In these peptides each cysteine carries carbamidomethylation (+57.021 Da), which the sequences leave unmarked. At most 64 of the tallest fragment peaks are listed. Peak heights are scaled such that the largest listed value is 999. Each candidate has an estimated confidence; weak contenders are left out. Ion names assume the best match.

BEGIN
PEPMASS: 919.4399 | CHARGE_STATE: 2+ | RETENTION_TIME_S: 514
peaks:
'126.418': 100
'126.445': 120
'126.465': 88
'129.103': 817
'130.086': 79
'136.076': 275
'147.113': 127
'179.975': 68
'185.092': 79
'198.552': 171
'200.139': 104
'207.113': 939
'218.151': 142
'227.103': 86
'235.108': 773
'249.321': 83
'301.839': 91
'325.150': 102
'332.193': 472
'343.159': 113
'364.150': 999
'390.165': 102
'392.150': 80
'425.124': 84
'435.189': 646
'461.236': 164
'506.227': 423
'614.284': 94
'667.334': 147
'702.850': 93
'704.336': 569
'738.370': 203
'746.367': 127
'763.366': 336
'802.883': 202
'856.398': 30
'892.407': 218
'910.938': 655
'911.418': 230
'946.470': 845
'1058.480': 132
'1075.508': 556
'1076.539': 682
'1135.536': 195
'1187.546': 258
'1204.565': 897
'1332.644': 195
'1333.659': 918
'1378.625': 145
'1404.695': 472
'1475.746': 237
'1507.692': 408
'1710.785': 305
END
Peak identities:
147.113  y1
218.151  y2
332.193  y3
461.236  y4
704.336  y6
946.470  y9
1075.508  y10
1204.565  y11
1332.644  y12
235.108  b2
364.150  b3
435.189  b4
506.227  b5
763.366  b7
892.407  b8
129.103  y1-H2O
130.086  y1-NH3
200.139  y2-H2O
1058.480  y10-NH3
1187.546  y11-NH3
207.113  a2
910.938  precursor-NH3++
136.076  immonium Y
Proposed peptide: AYEAAKEEGGKGWENAK
Posterior probability: 99%
PTMs: none
Formula: C80H120N22O28
Calculated mass: 1836.8642 Da
Precursor error: +0.5 ppm
Share of listed intensity explained: 64%
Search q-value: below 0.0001
Source protein: NAD-dependent epimerase/dehydratase domain-containing protein (SMACR_00540, A0A8S9A1T6)
Location: 415-431
Taxon: Sordaria macrospora

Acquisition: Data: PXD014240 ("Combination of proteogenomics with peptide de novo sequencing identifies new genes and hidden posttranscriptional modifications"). organism=Sordaria macrospora. Recorded for this sample: strain: R19027 (wild type); genotype: wild type; genome: PRJNA391581; material: mycelium; time: 7 days; medium: BMM liquid medium; method: trypsin digestion, pH 8. Proteins were digested with trypsin.